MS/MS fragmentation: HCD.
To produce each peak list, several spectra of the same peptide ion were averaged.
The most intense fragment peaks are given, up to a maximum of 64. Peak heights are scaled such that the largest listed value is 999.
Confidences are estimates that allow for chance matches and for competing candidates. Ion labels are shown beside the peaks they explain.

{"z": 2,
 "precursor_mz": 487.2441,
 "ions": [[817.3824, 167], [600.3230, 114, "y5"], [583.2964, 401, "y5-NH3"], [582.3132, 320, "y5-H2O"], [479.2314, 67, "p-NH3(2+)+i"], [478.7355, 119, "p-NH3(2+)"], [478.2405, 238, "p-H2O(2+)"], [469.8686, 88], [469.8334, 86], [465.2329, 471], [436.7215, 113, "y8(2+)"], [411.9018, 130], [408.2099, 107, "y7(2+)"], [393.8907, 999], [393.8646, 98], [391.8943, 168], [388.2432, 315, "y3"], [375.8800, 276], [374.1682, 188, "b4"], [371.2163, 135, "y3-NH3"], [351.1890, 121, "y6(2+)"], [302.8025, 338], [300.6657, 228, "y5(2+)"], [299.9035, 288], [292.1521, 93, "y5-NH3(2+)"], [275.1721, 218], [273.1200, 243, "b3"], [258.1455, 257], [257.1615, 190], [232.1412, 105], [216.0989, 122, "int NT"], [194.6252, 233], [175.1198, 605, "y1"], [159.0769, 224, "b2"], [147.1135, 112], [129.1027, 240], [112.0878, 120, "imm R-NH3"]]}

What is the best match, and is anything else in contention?
TGNTPDGRR
Confidence in the match: 99%